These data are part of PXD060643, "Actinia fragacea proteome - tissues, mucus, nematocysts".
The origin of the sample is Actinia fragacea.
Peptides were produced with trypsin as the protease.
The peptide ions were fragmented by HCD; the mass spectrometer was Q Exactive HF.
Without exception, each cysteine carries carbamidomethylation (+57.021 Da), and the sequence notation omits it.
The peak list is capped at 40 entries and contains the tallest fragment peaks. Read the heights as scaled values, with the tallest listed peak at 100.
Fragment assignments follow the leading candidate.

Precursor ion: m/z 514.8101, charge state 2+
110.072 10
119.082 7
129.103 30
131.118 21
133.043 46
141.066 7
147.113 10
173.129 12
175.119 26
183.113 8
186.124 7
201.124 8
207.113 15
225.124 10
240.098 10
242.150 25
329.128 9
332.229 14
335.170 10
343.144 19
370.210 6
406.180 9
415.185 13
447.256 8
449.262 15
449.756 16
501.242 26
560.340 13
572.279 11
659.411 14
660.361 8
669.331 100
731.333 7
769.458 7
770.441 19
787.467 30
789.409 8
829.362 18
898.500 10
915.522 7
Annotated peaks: 147.11 (y1) | 332.23 (y3) | 447.26 (y4) | 560.34 (y5) | 659.41 (y6) | 787.47 (y7) | 915.52 (y8) | 242.15 (b2) | 370.21 (b3) | 129.10 (y1-H2O) | 769.46 (y7-H2O) | 770.44 (y7-NH3) | 898.50 (y8-NH3) | 449.26 (y8-H2O(2+)) | 449.76 (y8-NH3(2+)) | 225.12 (b2-NH3)
Possible sequences:
  IQQVLDGKK - 99%
Mods: none | Calculated mass: 1027.6026 Da | Error: +3.0 ppm | Matched intensity: 36% | Bonds covered: 7 of 8 | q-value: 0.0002 | Source protein: SH3 domain-binding glutamic acid-rich-like protein (LOC116303176, A0A6P8INB4) | Residues: 25-33 | Observed mass: 1027.606 Da | Order not shown by the fragments: G7-K8